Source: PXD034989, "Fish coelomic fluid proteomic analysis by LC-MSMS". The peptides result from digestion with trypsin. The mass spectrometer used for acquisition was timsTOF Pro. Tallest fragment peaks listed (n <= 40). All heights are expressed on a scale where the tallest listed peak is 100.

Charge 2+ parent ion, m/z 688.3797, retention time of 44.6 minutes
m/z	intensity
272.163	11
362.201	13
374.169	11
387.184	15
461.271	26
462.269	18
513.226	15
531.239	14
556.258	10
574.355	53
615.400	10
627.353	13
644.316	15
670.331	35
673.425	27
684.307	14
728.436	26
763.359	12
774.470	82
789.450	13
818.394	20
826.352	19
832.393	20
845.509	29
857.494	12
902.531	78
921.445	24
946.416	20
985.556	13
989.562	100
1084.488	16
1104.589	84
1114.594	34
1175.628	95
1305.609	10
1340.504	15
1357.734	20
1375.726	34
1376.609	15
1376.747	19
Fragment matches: y4 at 362.20, y5 at 461.27, y6 at 574.36, y7 at 673.43, y8 at 774.47, y9 at 845.51, y10 at 902.53, y11 at 989.56, y12 at 1104.59, y13 at 1175.63, b3 at 272.16, b4 at 387.18, b6 at 531.24, b6-H2O at 513.23
Proposed peptide: SIADSGATVIVTGGK, almost certain, 99%
Molecular formula: C58H102N16O22
Calculated monoisotopic mass: 1374.7355 Da
Error: +6.8 ppm
Intensity explained: 58%
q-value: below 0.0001
Protein: T-complex protein 1 subunit theta (LOC109097668, A0A8C1GJR6)
Residues whose order the peaks leave open: S1-I2, T12-K15